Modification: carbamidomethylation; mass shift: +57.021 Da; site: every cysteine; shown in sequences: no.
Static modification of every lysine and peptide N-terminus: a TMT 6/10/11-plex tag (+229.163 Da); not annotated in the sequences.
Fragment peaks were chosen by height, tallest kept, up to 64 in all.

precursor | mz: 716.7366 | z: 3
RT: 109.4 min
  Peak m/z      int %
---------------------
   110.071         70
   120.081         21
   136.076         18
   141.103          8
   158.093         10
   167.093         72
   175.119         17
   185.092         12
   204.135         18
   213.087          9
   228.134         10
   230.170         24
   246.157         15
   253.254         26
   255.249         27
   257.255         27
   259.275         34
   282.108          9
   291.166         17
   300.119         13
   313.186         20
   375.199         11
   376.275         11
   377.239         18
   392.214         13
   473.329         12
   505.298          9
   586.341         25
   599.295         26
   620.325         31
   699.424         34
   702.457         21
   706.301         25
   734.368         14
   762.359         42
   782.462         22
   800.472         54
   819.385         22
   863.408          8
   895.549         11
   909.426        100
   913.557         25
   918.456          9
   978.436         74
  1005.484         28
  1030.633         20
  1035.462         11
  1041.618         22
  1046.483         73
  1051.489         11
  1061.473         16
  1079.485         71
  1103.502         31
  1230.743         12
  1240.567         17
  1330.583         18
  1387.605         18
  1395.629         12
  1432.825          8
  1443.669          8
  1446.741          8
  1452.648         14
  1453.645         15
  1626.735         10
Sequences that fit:
  KDITNLSVISEDEAR, 90%
Modified residues: only the fixed ones; Elemental formula: C86[13C]8H160N22[15N]2O32; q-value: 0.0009; From protein: Protein SSUH2 homolog (MGAL_10B031343, A0A8B6BW57); Taxon: Mytilus galloprovincialis; Neutral mass: 2147.188 Da; Residues the ladder does not order: K1-D2, I3-N5, S10-D12
Peaks accounted for: y1 at 175.119 | y2 at 246.157 | y3 at 375.199 | y6 at 706.301 | y7 at 819.385 | y8 at 918.456 | y9 at 1005.484 | y13 at 1446.741 | b2 at 702.457 | b5 at 1030.633 | b7 at 1230.743 | y1-NH3 at 158.093 | intact tag at 230.170

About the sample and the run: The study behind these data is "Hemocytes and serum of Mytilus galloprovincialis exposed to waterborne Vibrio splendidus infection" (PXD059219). Derived from Mytilus galloprovincialis. Hemolymph pools centrifuged into hemocytes and serum; urea/thiourea/CHAPS lysis, acetone precipitation, TCEP/IAA, trypsin digestion; TMT-10plex labelling (5 control, 5 infected), high-pH reversed-phase fractionation into 8 fractions; nanoLC-MS/MS on LTQ-Orbitrap Elite. Conditions of this sample: run type: fraction series; material: hemocytes; tmt mix: 5 control and 5 Vibrio splendidus infected pools; fraction: high pH fraction 4. Proteolytic enzyme: trypsin. The data come from LTQ Orbitrap Elite.